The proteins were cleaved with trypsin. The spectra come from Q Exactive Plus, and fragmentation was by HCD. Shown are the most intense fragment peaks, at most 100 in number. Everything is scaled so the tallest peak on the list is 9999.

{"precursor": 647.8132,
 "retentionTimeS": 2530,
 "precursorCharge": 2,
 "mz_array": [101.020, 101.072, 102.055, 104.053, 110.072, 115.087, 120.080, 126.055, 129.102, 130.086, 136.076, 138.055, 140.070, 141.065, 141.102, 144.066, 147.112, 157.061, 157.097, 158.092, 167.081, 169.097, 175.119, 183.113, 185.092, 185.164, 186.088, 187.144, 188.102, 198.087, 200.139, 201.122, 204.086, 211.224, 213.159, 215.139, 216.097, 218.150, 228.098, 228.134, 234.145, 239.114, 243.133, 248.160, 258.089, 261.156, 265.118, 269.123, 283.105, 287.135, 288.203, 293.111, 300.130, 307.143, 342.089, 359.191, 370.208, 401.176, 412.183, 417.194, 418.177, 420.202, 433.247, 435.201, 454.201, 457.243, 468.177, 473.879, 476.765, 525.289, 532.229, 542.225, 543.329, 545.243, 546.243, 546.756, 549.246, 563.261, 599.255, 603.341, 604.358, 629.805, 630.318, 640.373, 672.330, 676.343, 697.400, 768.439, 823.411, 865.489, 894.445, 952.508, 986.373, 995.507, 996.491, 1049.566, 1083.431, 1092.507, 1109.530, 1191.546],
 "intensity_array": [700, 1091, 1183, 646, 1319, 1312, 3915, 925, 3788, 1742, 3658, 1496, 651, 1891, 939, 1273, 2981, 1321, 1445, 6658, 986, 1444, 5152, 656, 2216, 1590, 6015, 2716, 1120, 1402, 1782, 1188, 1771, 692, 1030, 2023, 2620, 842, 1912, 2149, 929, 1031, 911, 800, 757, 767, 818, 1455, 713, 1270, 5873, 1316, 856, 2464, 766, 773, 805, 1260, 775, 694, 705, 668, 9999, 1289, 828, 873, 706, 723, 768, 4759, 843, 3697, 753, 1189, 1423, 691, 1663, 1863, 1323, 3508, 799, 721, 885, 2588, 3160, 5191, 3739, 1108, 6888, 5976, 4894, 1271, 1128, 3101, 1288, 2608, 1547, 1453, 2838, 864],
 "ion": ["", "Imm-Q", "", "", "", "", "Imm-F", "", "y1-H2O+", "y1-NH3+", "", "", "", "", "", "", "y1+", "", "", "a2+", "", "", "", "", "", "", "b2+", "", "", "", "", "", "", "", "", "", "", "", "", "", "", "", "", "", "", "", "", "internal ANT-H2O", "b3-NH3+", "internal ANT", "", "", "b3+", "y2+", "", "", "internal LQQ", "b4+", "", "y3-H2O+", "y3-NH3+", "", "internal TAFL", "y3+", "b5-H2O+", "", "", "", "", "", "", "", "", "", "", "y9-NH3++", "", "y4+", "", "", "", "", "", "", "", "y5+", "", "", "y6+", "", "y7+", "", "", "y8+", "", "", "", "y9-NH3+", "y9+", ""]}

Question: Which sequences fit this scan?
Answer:
- NANTAFLQQC[Carbamidomethyl]K - 0.99

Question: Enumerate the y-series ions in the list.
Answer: y1, y2, y3, y4, y5, y6, y7, y8 and y9.

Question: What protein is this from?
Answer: Uncharacterized protein (AXG93_4542s1010, A0A176W0I5), residues 221 to 231 (shared; other genes: 1).

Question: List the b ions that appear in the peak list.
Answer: b2, b3 and b4.